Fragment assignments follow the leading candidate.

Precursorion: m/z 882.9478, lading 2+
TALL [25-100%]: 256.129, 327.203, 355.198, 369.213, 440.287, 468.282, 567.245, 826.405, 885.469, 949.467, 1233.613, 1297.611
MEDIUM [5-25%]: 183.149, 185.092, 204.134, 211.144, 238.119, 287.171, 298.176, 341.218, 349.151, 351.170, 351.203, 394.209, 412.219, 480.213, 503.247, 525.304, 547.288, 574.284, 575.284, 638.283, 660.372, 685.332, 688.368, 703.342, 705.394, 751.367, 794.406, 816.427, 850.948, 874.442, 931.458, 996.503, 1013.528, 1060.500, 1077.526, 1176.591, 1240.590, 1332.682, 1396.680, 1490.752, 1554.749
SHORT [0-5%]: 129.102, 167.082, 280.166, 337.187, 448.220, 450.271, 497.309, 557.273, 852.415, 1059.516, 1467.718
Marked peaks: y9 (949.467) | int PSAV (355.198) | y12 (1297.611) | y9-CH4SO (885.469) | int PSA (256.129) | b4 (369.213) | b5 (468.282) | a5 (440.287) | y16^2+ (826.405) | y12-CH4SO (1233.613) | y5 (567.245) | b8 (816.427) | y6 (638.283) | precursor-CH4SO^2+ (850.948) | int PSA-H2O (238.119) | int PSAVGY (575.284) | y3 (351.170) | b2 (211.144) | a4 (341.218) | a2 (183.149) | y10 (1077.526) | y10-NH3 (1060.500) | b3 (298.176) | b4-H2O (351.203) | y11 (1240.590) | y16-CH4SO^2+ (794.406) | y13 (1396.680) | y2 (204.134) | int PS (185.092) | b7 (688.368) | y5-CH4SO (503.247) | b6 (525.304) | int PSAVG (412.219) | y7 (751.367) | y6-CH4SO (574.284) | a7 (660.372) | y15 (1554.749) | y4 (480.213) | y10-CH4SO (1013.528) | y11-CH4SO (1176.591) | y13-CH4SO (1332.682) | y3-CH4SO (287.171) | int GYQ (349.151) | y9-H2O (931.458) | precursor-NH3^2+ (874.442) | y15-CH4SO (1490.752) | b3-H2O (280.166) | a6 (497.309) | y1-H2O (129.102) | y10-H2O (1059.516) | int VGYQ (448.220) | int PS-H2O (167.082) | y8 (852.415) | y14 (1467.718) | b5-H2O (450.271)
Candidates, best first:
1. IPSAVGYQPTLASEM[Oxidation]GK 99%
Error: +2.6 ppm; Explained intensity: 91%; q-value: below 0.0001; From protein: ATP synthase subunit beta (atpD, A0AA86AK08); Protein positions: 265-281; Species: Sulfurospirillum multivorans

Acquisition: Organisms in this study: Sulfurospirillum multivorans and Sulfurospirillum cavolei NBRC 109482. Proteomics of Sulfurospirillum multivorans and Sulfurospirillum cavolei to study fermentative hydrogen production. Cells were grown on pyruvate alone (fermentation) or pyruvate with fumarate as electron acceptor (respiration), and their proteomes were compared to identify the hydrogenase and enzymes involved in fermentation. Proteins were cut into peptides with trypsin. Tandem mass spectra were obtained on Orbitrap Fusion by means of HCD fragmentation.